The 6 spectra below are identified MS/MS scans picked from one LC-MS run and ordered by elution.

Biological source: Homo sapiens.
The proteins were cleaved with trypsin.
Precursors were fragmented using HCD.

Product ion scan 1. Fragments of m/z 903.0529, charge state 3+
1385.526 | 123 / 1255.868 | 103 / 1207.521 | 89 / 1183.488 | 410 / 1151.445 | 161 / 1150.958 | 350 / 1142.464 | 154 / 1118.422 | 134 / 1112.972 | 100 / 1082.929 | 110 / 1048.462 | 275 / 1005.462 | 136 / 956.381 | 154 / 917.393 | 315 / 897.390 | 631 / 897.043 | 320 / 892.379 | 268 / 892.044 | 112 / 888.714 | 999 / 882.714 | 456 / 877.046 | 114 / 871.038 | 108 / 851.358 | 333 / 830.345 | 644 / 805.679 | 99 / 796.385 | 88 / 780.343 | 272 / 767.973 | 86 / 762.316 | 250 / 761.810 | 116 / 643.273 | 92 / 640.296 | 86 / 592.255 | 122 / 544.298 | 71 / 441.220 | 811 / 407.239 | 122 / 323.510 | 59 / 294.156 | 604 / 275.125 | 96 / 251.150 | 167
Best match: [+43.0058]-IHIHHDHDHHSDHEHHSDHER, 99%
Calculated mass: 2706.1318 Da
Protein match: Zinc transporter ZIP6 (SLC39A6, Q13433)
Annotation:
int HI: 251.150
int HH: 275.125
b2+: 294.156
b3+: 407.239
y3+: 441.220
b4+: 544.298
y9++: 592.255
y5+: 643.273
y12++: 761.810
y6-H2O+: 762.316
y6+: 780.343
b6+: 796.385
y13++: 830.345
prec-H2O+++: 897.043
prec-NH3+++: 897.390
y7+: 917.393
y15++: 956.381
b8+: 1048.462
y18++: 1150.958
y9+: 1183.488

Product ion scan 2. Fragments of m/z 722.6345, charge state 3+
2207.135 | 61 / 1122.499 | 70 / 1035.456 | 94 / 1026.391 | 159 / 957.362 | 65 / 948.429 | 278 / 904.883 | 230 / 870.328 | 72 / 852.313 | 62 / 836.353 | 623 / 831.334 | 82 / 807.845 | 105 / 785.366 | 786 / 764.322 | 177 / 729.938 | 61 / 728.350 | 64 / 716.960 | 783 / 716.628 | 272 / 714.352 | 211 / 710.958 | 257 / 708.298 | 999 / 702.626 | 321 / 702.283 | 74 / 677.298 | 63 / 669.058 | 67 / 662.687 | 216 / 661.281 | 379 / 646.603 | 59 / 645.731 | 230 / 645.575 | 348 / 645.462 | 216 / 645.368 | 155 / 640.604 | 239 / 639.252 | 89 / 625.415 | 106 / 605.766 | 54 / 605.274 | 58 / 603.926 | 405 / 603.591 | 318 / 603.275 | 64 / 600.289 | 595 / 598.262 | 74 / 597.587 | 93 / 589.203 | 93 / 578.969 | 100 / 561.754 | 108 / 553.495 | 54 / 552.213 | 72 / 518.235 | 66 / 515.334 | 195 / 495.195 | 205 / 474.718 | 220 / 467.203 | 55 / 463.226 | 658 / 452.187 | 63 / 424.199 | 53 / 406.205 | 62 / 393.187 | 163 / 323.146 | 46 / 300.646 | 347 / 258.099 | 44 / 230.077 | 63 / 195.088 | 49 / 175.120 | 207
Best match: [+43.0058]-GEQHGSSSGSSSSYGQHGSGSR, 99%
Calculated mass: 2164.8754 Da
Protein match: Hornerin (HRNR, Q86YZ3)
Annotation:
y1+: 175.120
int HG: 195.088
b2+: 230.077
y6++: 300.646
int QHG: 323.146
y8++: 393.187
y4+: 406.205
int EQHG: 452.187
y5+: 463.226
a4+: 467.203
y9++: 474.718
b4+: 495.195
y10++: 518.235
b5+: 552.213
y11++: 561.754
y6+: 600.289
y19+++: 603.591
y19+++ M+1: 603.926
y12++: 605.274
b6+: 639.252
y14++: 677.298
prec-H2O+++: 716.628
prec-NH3+++: 716.960
y7+: 728.350
y16++: 764.322
y8+: 785.366
y17++: 807.845
y18++: 836.353
b9-H2O+: 852.313
b9+: 870.328
y19++: 904.883
y9+: 948.429
b10+: 957.362
b11-H2O+: 1026.391
y10+: 1035.456
y11+: 1122.499

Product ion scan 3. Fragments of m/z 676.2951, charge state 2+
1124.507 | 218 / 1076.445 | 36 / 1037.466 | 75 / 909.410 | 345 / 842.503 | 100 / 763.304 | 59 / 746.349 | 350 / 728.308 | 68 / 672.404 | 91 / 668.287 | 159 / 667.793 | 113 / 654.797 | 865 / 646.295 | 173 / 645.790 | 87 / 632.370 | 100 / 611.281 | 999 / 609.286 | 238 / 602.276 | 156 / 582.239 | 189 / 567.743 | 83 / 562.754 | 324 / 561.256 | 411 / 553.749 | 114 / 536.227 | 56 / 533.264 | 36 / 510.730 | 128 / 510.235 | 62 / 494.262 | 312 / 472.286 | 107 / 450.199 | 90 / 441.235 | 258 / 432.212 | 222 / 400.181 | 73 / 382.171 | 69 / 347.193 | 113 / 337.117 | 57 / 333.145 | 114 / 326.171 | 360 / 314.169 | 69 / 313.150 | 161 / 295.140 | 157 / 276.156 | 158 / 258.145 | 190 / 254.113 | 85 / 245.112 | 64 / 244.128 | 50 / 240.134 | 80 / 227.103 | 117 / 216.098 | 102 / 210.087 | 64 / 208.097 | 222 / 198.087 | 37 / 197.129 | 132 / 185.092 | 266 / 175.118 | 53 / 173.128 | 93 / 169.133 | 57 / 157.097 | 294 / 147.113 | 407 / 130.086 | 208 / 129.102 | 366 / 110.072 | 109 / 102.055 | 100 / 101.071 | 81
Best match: [+43.0058]-SPSQYHDFAEK, 90%
Calculated mass: 1350.5840 Da
Protein match: Transcription factor 20 (TCF20, Q9UGU0)
Annotation:
imm Q: 101.071
imm E: 102.055
imm H: 110.072
y1-H2O+: 129.102
y1-NH3+: 130.086
y1+: 147.113
int PS-CO: 157.097
int PS: 185.092
int SQ-H2O: 198.087
b2-H2O+: 210.087
int SQ: 216.098
y2-H2O+: 258.145
y2+: 276.156
int PSQ-H2O: 295.140
int PSQ: 313.150
y3+: 347.193
y4+: 494.262
y8-H2O++: 510.235
y8-NH3++: 510.730
y9-H2O++: 553.749
y9++: 562.754
y10-H2O++: 602.276
y5+: 609.286
y10++: 611.281
prec-NH3++: 667.793
y6+: 746.349
y7+: 909.410
y8+: 1037.466
b9+: 1076.445
y9+: 1124.507

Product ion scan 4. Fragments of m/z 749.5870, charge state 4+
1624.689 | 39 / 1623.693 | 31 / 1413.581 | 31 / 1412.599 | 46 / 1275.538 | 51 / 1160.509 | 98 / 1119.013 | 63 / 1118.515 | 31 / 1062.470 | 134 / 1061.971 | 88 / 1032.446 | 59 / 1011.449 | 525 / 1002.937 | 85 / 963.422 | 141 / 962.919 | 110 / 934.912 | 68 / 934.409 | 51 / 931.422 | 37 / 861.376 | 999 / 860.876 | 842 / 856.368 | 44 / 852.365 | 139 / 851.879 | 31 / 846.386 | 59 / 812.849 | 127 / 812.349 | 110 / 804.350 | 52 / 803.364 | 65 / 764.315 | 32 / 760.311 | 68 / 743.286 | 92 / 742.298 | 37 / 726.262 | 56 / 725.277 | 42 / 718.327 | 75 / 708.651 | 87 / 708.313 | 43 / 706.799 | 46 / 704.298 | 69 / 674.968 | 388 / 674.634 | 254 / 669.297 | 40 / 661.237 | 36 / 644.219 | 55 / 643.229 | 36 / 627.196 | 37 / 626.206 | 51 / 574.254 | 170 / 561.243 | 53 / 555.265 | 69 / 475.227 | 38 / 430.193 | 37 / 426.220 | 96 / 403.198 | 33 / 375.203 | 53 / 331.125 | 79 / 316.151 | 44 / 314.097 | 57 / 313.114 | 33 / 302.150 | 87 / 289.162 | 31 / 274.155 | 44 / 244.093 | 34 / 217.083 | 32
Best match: SNENSEVITPGFPPNHDQGEQYEHNR, 99%
Calculated mass: 2994.3129 Da
Protein match: Zinc transporter ZIP10 (SLC39A10, Q9ULF5)
Annotation:
int SE: 217.083
int NE: 244.093
y2+: 289.162
int PGF: 302.150
b3-H2O+: 313.114
b3-NH3+: 314.097
int SEV: 316.151
b3+: 331.125
int TPGF: 403.198
y3+: 426.220
int NSEV: 430.193
y4+: 555.265
int PPNHD: 561.243
y14+++: 574.254
b6-H2O+: 643.229
b6-NH3+: 644.219
b6+: 661.237
y17+++: 674.634
y17+++ M+1: 674.968
y11++: 706.799
y18+++: 708.313
y18+++ M+1: 708.651
y5+: 718.327
b7-H2O+: 742.298
b7-NH3+: 743.286
b7+: 760.311
y13++: 812.349
y13++ M+1: 812.849
y6+: 846.386
y14-NH3++: 852.365
b8-NH3+: 856.368
y14++: 860.876
y14++ M+1: 861.376
y15++: 934.409
y15++ M+1: 934.912
y16++: 962.919
y16++ M+1: 963.422
y17-NH3++: 1002.937
y17++: 1011.449
y8+: 1032.446
y18++: 1061.971
y18++ M+1: 1062.470
y19++: 1118.515
y19++ M+1: 1119.013
y9+: 1160.509
y10+: 1275.538
y11+: 1412.599
y13+: 1623.693
y13+ M+1: 1624.689

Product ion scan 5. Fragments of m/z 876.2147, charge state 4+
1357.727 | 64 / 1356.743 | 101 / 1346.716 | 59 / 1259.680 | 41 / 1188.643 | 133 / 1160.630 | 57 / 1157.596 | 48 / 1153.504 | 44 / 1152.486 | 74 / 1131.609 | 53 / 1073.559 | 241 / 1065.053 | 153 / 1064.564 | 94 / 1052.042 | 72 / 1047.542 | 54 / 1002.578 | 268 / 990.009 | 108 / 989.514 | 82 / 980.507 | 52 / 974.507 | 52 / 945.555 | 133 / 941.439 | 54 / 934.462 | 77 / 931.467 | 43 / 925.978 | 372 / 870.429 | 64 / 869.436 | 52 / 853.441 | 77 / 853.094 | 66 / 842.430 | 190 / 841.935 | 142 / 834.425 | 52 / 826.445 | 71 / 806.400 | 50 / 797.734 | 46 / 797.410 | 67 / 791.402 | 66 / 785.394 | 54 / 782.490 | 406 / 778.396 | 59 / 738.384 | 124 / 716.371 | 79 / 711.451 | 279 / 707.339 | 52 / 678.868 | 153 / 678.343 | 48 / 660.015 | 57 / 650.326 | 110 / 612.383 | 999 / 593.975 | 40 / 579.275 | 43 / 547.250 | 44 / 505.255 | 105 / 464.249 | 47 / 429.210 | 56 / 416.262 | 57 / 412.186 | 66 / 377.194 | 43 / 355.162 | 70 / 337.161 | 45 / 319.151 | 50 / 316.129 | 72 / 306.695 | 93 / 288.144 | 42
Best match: APHAQPATVEHEVVRDLPPTPAGEGYAVPVIQR, 90%
Calculated mass: 3500.8165 Da
Protein match: Protein naked cuticle homolog 2 (NKD2, Q969F2)
Annotation:
b3-H2O+: 288.144
y5++: 306.695
int HAQ: 337.161
int PAGE: 355.162
b4+: 377.194
int PAGEG: 412.186
y3+: 416.262
int PPTPA: 464.249
b5+: 505.255
y5+: 612.383
y13++: 678.868
y6+: 711.451
y7+: 782.490
y16++: 826.445
b25+++: 853.094
b16++: 869.436
b17++: 925.978
y8+: 945.555
b18++: 974.507
y9+: 1002.578
b20-H2O++: 1064.564
b20-NH3++: 1065.053
b20++: 1073.559
y10+: 1131.609
b22++: 1157.596
y11+: 1188.643
y12+: 1259.680
y13+: 1356.743

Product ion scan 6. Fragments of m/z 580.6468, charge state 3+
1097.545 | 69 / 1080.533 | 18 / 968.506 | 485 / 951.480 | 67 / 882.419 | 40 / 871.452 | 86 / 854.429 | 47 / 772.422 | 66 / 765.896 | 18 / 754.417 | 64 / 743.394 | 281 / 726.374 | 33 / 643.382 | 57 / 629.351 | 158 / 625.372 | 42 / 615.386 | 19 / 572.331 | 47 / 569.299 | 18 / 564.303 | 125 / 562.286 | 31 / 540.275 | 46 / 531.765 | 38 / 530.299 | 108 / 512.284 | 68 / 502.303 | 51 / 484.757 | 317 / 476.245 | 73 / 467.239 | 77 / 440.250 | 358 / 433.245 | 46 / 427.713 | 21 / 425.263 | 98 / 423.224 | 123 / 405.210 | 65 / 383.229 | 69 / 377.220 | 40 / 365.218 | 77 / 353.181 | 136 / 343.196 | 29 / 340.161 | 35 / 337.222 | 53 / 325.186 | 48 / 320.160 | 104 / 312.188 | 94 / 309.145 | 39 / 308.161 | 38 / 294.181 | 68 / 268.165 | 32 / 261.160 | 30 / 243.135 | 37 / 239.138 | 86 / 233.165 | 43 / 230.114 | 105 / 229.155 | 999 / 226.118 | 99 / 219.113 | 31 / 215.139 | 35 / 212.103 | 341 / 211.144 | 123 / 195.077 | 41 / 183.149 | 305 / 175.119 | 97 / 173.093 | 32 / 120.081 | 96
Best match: PLTAFLEPQNGFLHR, 99%
Calculated mass: 1738.9155 Da
Protein match: Ras-responsive element-binding protein 1 (RREB1, Q92766)
Annotation:
imm F: 120.081
int TA: 173.093
y1+: 175.119
a2+: 183.149
b2+: 211.144
int LT: 215.139
int AF: 219.113
int PQ: 226.118
int FL-CO: 233.165
int LE: 243.135
int FL: 261.160
b3-H2O+: 294.181
b3+: 312.188
int TAF: 320.160
int PQN: 340.161
b4-H2O+: 365.218
b4+: 383.229
y3+: 425.263
y7-NH3++: 427.713
int LTAF: 433.245
y8-NH3++: 476.245
y8++: 484.757
a5+: 502.303
b5-H2O+: 512.284
b5+: 530.299
y9-H2O++: 540.275
y4+: 572.331
a6+: 615.386
b6-H2O+: 625.372
y5+: 629.351
b6+: 643.382
y6-NH3+: 726.374
y6+: 743.394
b7-H2O+: 754.417
b7+: 772.422
y7-NH3+: 854.429
y7+: 871.452
y8-NH3+: 951.480
y8+: 968.506
y9-NH3+: 1080.533
y9+: 1097.545